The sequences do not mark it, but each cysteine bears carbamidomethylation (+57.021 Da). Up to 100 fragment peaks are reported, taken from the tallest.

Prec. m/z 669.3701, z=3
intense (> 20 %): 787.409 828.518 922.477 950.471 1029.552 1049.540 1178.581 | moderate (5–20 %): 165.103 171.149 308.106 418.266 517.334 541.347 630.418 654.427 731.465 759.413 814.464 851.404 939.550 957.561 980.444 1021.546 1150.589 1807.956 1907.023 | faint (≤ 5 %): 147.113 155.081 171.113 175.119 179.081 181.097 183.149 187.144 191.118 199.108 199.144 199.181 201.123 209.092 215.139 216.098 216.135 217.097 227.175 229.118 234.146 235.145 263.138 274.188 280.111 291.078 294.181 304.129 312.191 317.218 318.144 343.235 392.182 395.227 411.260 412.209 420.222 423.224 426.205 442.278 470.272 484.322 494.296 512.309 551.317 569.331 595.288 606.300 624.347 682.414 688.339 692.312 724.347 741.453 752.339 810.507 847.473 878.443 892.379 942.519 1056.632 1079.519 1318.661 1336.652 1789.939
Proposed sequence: VVDRPGYYVEPTIVTGLK (confident)
Calculated monoisotopic mass: 2005.0884 Da | Error: +0.0 ppm | Explained intensity: 75% | Cleavages seen: 14 of 17 | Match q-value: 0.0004 | Residues whose order the peaks leave open: D3-R4, P5-G6, G16-L17
Identified fragments: 147.113 is y1; 155.081 is PG internal; 171.113 is GL internal; 171.149 is a2; 181.097 is PT-H2O internal; 187.144 is TI-CO internal; 199.108 is PT internal; 199.144 is b2; 201.123 is y4-NH3²⁺; 215.139 is TI internal; 229.118 is VE internal; 235.145 is YV-CO internal; 263.138 is YV internal; 294.181 is PTI-H2O internal; 312.191 is PTI internal; 317.218 is y3; 318.144 is PGY internal; 392.182 is YVE internal; 411.260 is PTIV internal; 418.266 is y4; 426.205 is YYV internal; 442.278 is a4; 470.272 is b4; 512.309 is PTIVT internal; 517.334 is y5; 569.331 is PTIVTG internal; 624.347 is b6; 630.418 is y6; 731.465 is y7; 759.413 is a7; 787.409 is b7; 810.507 is y8-H2O; 828.518 is y8; 922.477 is a8; 939.550 is y9-H2O; 950.471 is b8; 957.561 is y9; 1021.546 is a9; 1049.540 is b9; 1056.632 is y10; 1150.589 is a10; 1178.581 is b10; 1789.939 is y16-H2O; 1807.956 is y16; 1907.023 is y17

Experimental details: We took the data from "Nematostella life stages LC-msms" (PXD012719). The analysed material came from Nematostella vectensis. Peptides were produced with trypsin as the protease. Which instrument? Q Exactive. Peaks come from MaxQuant's processed lists, in which most multiply charged fragments are given as 1+.